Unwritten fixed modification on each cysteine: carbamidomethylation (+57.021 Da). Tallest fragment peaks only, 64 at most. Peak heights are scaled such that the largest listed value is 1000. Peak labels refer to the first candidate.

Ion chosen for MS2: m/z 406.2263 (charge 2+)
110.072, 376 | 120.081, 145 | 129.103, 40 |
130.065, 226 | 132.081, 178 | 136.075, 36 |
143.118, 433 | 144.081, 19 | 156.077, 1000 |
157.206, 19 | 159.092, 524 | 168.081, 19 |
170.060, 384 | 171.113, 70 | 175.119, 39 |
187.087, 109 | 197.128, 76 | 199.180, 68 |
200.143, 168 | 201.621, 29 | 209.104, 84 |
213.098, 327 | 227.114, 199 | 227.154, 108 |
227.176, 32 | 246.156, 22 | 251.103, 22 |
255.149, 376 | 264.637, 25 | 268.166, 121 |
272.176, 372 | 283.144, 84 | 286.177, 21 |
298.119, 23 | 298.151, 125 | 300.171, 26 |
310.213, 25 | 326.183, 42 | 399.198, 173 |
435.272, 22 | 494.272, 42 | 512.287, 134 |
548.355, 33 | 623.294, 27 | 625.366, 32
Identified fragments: 110.072 (immonium H) | 156.077 (y1) | 159.092 (immonium W) | 199.180 (int. LL-CO) | 209.104 (y2-H2O) | 227.114 (y2) | 227.176 (int. LL) | 268.166 (int. LTA-H2O) | 272.176 (a2) | 286.177 (int. LTA) | 298.151 (y3) | 300.171 (b2) | 399.198 (y4) | 494.272 (y5-H2O) | 512.287 (y5) | 625.366 (y6)
Peptide candidates:
- WLLTAAH, fairly high
Formula: C39H58N10O9; Mass error: -1.0 ppm; Matched intensity: 52%; Backbone bonds with an ion: 6 of 6; Order not fixed by the main ion series: none

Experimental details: The analysed material came from Homo sapiens. Experimental condition: material: sputum. Digestion: trypsin. Instrument = Q Exactive HF.